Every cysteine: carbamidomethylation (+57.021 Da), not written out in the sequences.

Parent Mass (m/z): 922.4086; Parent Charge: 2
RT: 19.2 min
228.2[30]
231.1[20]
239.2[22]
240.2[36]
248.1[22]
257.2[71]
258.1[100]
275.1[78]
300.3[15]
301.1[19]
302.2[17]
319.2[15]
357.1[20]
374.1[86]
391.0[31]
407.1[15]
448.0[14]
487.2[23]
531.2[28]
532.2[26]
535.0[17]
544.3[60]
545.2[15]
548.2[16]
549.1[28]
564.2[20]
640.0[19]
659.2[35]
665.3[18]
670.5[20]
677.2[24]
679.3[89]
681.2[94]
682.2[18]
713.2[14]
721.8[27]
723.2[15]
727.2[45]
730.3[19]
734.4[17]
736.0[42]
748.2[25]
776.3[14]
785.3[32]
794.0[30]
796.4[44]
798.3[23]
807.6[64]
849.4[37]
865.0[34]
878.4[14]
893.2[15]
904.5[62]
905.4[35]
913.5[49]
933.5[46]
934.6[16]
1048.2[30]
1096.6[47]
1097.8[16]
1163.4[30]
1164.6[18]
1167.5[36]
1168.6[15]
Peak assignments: 275.1 = y2, 374.1 = y3, 487.2 = y4, 544.3 = y5, 796.4 = y7, 933.5 = y8, 1096.6 = y9, 1167.5 = y10, 807.6 = y14^2+, 865.0 = y15^2+, 231.1 = b2, 391.0 = b3, 448.0 = b4, 549.1 = b5, 677.2 = b6, 748.2 = b7, 1163.4 = b10, 679.3 = b12^2+, 736.0 = b13^2+, 785.3 = b14^2+, 849.4 = b15^2+, 257.2 = y2-H2O, 357.1 = y3-NH3, 531.2 = b5-H2O, 659.2 = b6-H2O, 730.3 = b7-H2O, 913.5 = prec-H2O^2+, 545.2 = y5 13C, 934.6 = y8 13C, 1164.6 = b10 13C, 1168.6 = y10 13C
Rank 1: DDCGTQAYHDHGIVQK, probability 99%
Mods: only the fixed ones | Chemical formula: C76H114N24O28S | Calculated mass: 1842.7955 Da | Matched intensity: 57% | Cleavages seen: 15 of 15 | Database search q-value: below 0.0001 | From protein: Delta-aminolevulinic acid dehydratase (hemB, P30950) | Residues: 86-101 | Precursor neutral mass: 1842.803 Da

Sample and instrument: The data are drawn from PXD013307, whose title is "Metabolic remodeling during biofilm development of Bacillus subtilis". Species of origin: Bacillus subtilis subsp. subtilis NCIB 3610 = ATCC 6051 = DSM 10. Sample conditions: strain: NCIB 3610; material: pellicle biofilm cells; time: 32 h. Digestion enzyme: trypsin. Note that fragmentation was by HCD. Low-resolution MS/MS; allow 0.5 m/z on fragment masses.